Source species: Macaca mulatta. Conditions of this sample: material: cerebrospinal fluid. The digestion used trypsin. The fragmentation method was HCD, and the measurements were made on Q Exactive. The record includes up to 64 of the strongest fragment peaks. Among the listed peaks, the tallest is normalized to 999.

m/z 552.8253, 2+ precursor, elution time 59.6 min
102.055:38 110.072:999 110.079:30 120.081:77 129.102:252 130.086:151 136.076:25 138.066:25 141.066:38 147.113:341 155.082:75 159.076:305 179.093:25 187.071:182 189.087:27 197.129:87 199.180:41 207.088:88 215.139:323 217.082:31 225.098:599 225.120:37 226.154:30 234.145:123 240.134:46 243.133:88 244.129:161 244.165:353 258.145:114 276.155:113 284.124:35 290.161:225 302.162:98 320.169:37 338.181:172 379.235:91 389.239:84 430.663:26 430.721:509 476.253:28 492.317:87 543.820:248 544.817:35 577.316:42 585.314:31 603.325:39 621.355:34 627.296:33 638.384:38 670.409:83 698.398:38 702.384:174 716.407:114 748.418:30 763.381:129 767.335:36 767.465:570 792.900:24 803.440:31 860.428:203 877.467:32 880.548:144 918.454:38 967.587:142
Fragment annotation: {"147.113": "y1 +K", "276.155": "y2 +E", "389.239": "y3 +L", "670.409": "y6 +PAL", "767.465": "y7 +P", "880.548": "y8 +L", "967.587": "y9 +S", "225.098": "b2 +HS", "338.181": "b3 +L", "603.325": "b6 +PPA", "302.162": "b6^2", "716.407": "b7 +L", "129.102": "y1-H2O", "130.086": "y1-NH3", "258.145": "y2-H2O", "207.088": "b2-H2O", "320.169": "b3-H2O", "585.314": "b6-H2O", "698.398": "b7-H2O", "543.820": "p-H2O^2", "215.139": "internal-LE-CO", "243.133": "internal-LE", "379.235": "internal-LPPA", "492.317": "internal-PPALL", "102.055": "Imm-E", "110.072": "Imm-H"}
Rank 1: HSLPPALLEK (confident, 99%)
Modified residues: none; Calculated mass: 1103.6339 Da; Mass error: +1.9 ppm; Matched intensity: 60%; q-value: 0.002; Order not fixed by the main ion series: P5-A6